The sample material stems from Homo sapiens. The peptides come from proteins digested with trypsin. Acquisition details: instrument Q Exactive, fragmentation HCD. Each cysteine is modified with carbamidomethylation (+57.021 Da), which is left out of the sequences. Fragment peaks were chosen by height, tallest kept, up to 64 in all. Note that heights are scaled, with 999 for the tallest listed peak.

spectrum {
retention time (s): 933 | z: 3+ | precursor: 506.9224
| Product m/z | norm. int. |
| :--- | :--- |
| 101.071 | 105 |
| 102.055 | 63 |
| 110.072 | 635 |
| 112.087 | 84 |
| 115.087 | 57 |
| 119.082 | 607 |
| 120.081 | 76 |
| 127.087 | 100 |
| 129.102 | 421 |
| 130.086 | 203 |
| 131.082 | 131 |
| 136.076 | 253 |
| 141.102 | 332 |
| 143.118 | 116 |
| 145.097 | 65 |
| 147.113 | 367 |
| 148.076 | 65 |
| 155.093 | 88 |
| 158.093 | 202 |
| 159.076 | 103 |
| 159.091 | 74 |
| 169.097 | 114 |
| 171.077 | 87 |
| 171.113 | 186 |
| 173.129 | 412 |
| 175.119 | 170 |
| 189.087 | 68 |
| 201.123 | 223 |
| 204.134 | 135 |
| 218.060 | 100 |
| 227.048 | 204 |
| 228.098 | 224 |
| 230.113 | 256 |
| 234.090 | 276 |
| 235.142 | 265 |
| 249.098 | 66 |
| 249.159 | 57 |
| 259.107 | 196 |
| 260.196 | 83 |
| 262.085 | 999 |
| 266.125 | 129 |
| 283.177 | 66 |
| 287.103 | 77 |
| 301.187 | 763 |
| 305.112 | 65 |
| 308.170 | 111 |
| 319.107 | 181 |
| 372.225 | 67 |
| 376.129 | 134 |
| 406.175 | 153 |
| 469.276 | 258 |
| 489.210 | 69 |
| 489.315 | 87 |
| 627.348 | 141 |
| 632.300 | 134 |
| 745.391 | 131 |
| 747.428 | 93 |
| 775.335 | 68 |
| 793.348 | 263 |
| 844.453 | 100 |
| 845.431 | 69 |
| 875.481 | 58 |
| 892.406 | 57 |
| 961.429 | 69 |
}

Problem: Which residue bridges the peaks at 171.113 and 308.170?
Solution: The match is histidine (H): gap 137.057, residue mass 137.059.

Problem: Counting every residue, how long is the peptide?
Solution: Its length is 16 residues.

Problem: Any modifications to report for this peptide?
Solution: No.

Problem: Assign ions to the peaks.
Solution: 147.113: y1+, 204.134: y2+, 301.187: y3+, 372.225: y4+, 469.276: y5+, 235.142: y5++, 627.348: y7+, 171.113: b2+, 308.170: b3+, 793.348: b8+, 129.102: y1-H2O+, 130.086: y1-NH3+, 283.177: y3-H2O+, 775.335: b8-H2O+, 961.429: b10-H2O+, 143.118: a2+, 102.055: immonium E, 110.072: immonium H

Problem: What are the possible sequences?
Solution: LGHPEDSGVSAPAPGK, 99%

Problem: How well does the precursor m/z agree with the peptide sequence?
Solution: The theoretical value, m/z 506.9231, yields a relative error of -1.3 ppm.